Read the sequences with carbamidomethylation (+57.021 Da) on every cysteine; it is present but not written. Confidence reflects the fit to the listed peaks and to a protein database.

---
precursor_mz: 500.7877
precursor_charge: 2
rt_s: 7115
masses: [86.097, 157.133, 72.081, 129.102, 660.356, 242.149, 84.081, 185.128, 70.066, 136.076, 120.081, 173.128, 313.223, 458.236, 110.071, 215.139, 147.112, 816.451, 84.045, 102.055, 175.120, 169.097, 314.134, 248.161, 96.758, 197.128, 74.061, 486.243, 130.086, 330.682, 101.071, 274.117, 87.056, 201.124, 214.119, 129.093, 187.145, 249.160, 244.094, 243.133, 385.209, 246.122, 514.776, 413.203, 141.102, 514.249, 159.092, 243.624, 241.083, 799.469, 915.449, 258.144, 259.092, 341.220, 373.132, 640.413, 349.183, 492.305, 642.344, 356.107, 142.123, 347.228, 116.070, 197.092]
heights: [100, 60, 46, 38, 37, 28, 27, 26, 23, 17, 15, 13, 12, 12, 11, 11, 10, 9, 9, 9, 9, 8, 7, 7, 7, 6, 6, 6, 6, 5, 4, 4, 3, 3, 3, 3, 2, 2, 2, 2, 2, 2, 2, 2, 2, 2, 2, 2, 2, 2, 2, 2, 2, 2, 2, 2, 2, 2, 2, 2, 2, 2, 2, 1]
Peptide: AIGVPTDVTK - 0.99
Share of listed intensity explained: 73% | Protein: Fatty acid synthase (TRIADDRAFT_25485, B3RY39) | Protein positions: 1022-1031 | Stretches of unproven order: A1-I2, P5-D7
Annotation: 70.066 Imm-P, 72.081 Imm-V, 74.061 Imm-T, 84.081 Imm-K-NH3, 86.097 Imm-L/I, 129.102 y1-H2O, 130.086 y1-NH3, 147.112 y1, 157.133 a2, 173.128 VT-CO internal, 185.128 b2, 197.128 VP internal, 201.124 VT internal, 242.149 b3, 248.161 y2, 313.223 a4, 314.134 PTD internal, 330.682 y6^2+, 341.220 b4, 347.228 y3, 413.203 VPTD internal, 514.249 PTDVT internal, 642.344 y6-H2O, 660.356 y6, 816.451 y8

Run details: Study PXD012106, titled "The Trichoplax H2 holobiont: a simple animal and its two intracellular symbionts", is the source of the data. Taxon: Trichoplax sp. H2. The sample: material: whole animals. Protease used: trypsin. The fragmentation method was HCD, and the measurements were made on Q Exactive.